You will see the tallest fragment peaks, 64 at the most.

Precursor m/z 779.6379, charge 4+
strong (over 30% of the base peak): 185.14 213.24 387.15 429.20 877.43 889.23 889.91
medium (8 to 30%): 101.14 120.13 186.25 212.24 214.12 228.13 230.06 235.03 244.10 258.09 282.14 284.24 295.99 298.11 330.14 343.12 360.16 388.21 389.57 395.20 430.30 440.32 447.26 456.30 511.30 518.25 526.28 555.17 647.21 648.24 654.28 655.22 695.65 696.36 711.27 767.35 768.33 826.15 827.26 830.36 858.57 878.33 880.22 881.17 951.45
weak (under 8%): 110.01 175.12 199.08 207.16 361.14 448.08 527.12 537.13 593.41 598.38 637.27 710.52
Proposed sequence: LVQDVQTFIENLGHDC[Carbamidomethyl]AANIVMENTKR
Posterior probability: 0.90
Close rivals: none in contention
PTMs: carbamidomethylation on C16
Molecular formula: C132H215N39O44S2
Calculated monoisotopic mass: 3114.5227 Da
Precursor mass error: -0.1 ppm
Explained intensity: 38%
Backbone bonds with an ion: 9 of 26
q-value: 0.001
Precursor neutral mass: 3114.522 Da
Stretches of unproven order: L1-V2, Q3-D4, Q6-L12, H14-I20, V21-M22, N24-K26
Peak assignments: 110.01 -> imm H, 120.13 -> imm F, 175.12 -> y1, 185.14 -> a2, 213.24 -> b2, 387.15 -> y3-NH3, 388.21 -> y3-NH3+i, 456.30 -> b4, 518.25 -> y4, 555.17 -> b5, 647.21 -> y5, 648.24 -> y5+i, 767.35 -> b7-NH3, 830.36 -> y14^2, 858.57 -> y15^2, 877.43 -> y7, 878.33 -> y7+i

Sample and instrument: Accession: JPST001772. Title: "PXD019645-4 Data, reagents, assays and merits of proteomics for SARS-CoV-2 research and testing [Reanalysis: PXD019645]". enzyme=trypsin. MS instrument: Orbitrap Fusion Lumos. Expect fragment mass errors of up to 0.5 m/z.